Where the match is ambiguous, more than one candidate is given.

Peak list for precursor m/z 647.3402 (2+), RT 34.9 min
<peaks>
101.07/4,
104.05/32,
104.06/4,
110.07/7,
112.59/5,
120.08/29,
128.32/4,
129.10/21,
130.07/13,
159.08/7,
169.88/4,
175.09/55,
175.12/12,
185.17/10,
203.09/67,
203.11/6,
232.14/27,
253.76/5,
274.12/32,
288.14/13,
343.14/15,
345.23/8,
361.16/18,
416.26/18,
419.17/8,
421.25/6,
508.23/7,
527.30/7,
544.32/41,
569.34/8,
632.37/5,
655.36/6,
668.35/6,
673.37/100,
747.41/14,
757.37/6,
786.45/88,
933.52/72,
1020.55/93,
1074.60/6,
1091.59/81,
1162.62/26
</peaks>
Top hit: MAASFLEQALGR, 0.99
Modified residues: none; Monoisotopic mass: 1292.6547 Da; Intensity explained: 85%; Bond coverage: 11 of 11; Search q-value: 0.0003; Observed mass: 1292.666 Da
Interpreted peaks:
101.07	imm Q
104.05	imm M
120.08	imm F
159.08	int AS
175.09	a2
175.12	y1
203.09	b2
232.14	y2
274.12	b3
343.14	b4-H2O
345.23	y3
361.16	b4
416.26	y4
508.23	b5
527.30	y5-NH3
544.32	y5
655.36	y6-H2O
673.37	y6
786.45	y7
933.52	y8
1020.55	y9
1091.59	y10
1162.62	y11

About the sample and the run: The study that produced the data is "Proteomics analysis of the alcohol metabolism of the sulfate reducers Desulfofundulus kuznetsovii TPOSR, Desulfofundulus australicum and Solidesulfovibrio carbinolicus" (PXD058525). Sample conditions: material: cells; genotype: wild type; treatment: electron donor: ethanol; dose: 20 mM; medium: sulfate basal medium with cobalt and vitamin B12; time: mid-exponential phase. The enzyme used for digestion was trypsin. Fragmentation by HCD; spectra measured on Orbitrap Exploris 480.